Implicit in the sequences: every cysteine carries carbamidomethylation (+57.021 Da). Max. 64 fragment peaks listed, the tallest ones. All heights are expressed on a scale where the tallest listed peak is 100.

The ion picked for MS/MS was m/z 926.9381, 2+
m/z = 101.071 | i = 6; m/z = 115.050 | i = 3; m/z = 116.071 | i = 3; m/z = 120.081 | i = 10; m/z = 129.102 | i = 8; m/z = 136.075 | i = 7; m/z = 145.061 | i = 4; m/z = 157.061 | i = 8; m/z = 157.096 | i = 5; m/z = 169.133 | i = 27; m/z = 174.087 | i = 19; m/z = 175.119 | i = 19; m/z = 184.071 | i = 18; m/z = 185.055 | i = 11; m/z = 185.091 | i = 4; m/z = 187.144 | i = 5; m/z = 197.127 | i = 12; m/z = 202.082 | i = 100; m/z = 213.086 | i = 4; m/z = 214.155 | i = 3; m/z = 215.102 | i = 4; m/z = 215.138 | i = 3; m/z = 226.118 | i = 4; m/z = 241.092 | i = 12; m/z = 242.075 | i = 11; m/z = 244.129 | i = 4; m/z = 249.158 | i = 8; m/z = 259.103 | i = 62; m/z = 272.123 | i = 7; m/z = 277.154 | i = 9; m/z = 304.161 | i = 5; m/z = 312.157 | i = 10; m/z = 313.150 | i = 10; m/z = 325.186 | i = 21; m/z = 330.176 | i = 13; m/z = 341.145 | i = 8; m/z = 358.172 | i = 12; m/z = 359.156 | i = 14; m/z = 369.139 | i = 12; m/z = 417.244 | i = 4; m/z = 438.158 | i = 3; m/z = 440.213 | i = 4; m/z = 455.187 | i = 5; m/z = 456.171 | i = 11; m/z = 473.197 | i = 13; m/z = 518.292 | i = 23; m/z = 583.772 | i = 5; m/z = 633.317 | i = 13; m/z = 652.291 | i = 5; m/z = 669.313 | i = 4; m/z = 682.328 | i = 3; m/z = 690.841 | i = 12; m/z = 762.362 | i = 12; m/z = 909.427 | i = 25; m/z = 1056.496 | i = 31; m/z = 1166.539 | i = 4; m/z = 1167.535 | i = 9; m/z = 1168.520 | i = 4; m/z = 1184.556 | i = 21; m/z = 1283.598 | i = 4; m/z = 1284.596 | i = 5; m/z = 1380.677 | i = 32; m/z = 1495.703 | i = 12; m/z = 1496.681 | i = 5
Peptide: NSGVDPVQFFEDTLER
Estimated confidence: very strong
PTMs: none
Formula: C81H121N21O29
Precursor error: -1.2 ppm
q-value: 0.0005
Precursor neutral mass: 1851.862 Da
Identified fragments: 202.082 b2; 259.103 b3; 1380.677 y11; 1056.496 y8; 169.133 int. PV-CO; 909.427 y7; 518.292 y4; 325.186 int. PVQ; 1184.556 y9; 175.119 y1; 174.087 a2; 184.071 b2-H2O; 359.156 int. SGVD; 633.317 y5; 330.176 a4; 473.197 b5; 241.092 b3-H2O; 762.362 y6; 1495.703 y12; 690.841 y11^2; 197.127 int. PV; 358.172 b4; 456.171 b5-NH3; 185.055 b2-NH3; 242.075 b3-NH3; 312.157 int. VDP; 120.081 F immonium; 1167.535 y9-NH3; 129.102 int. GV-CO; 341.145 b4-NH3; 272.123 int. GVD; 101.071 Q immonium; 304.161 y2; 583.772 y9-H2O^2; 455.187 b5-H2O; 187.144 int. TL-CO; 652.291 b7-NH3; 157.096 int. GV; 440.213 int. DPVQ; 215.102 int. VD; 213.086 int. DP; 417.244 y3; 226.118 int. SGV-H2O; 145.061 int. SG; 185.091 int. DP-CO; 244.129 int. SGV; 1166.539 y9-H2O; 669.313 b7; 215.138 int. TL; 682.328 y11-NH3^2

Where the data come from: Peptides were produced with trypsin as the protease. Peptides were fragmented with HCD and the spectra were recorded on Q Exactive.